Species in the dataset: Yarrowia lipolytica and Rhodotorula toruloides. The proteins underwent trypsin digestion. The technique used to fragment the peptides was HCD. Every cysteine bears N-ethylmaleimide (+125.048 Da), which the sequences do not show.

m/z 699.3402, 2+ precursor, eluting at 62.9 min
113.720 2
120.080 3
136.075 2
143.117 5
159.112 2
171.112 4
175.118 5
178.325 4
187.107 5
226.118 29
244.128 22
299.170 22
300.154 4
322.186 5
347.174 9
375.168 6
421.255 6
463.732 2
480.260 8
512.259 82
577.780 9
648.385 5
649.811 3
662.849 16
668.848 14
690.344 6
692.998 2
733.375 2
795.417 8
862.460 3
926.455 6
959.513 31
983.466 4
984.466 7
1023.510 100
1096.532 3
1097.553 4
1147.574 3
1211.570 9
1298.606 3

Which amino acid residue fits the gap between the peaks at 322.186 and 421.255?
Measured gap 99.069 versus residue mass 99.068: a match to valine (V).

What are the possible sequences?
VSGMPMM(ox)QVVFR (95%)

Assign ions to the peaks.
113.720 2 ?
120.080 3 Imm-F
136.075 2 ?
143.117 5 ?
159.112 2 a2
171.112 4 ?
175.118 5 y1
178.325 4 ?
187.107 5 b2
226.118 29 b3-H2O
244.128 22 b3
299.170 22 ?
300.154 4 ?
322.186 5 y2
347.174 9 a4
375.168 6 b4
421.255 6 y3
463.732 2 y7^2
480.260 8 y8-CH4SO^2
512.259 82 y8^2
577.780 9 y9^2
648.385 5 y5
649.811 3 y11^2
662.849 16 ?
668.848 14 ?
690.344 6 precursor-H2O^2
692.998 2 ?
733.375 2 ?
795.417 8 y6
862.460 3 y7-CH4SO
926.455 6 y7
959.513 31 y8-CH4SO
983.466 4 ?
984.466 7 ?
1023.510 100 y8
1096.532 3 ?
1097.553 4 ?
1147.574 3 y10-CH4SO
1211.570 9 y10
1298.606 3 y11

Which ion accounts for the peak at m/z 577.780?
m/z: 577.780 | Ion: y9^2 | Description: the last 9 residues (MPMMQVVFR), charge 2+

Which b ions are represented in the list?
b2, b3 and b4.

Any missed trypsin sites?
None.

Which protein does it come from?
Putative GGC1-protein of the mitochondrial carrier family (AAT19DRAFT_13757, A0A061BIG1, Rhodotorula toruloides), residues 45 to 56 (shared; other genes: 1).